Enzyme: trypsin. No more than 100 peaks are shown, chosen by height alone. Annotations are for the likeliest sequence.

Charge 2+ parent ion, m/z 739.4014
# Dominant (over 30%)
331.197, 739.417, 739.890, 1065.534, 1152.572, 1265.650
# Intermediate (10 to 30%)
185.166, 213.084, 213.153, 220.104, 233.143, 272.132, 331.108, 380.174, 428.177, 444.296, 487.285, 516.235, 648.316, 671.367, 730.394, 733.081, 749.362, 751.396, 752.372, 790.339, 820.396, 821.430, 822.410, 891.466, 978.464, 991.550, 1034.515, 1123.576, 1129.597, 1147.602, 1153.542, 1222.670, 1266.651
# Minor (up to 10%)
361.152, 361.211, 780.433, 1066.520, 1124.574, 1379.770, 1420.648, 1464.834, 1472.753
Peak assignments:
- 185.166: a2
- 213.153: b2
- 331.197: y3
- 361.152: int SC[Carbamidomethyl]L
- 444.296: y4
- 730.394: precursor-H2O++
- 891.466: y8
- 978.464: y9
- 1034.515: b10
- 1065.534: y10
- 1066.520: y10 13C
- 1129.597: b11-H2O
- 1147.602: b11
- 1152.572: y11
- 1265.650: y12
- 1266.651: y12 13C
Plausible peptides:
  VILSSSSSC[Carbamidomethyl]LLPSK | 99%
Modified residues: carbamidomethylation on C9; Calculated monoisotopic mass: 1476.7858 Da; Matched intensity: 44%; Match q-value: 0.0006; Residues whose order the peaks leave open: V1-I2, S7-L10, P12-K14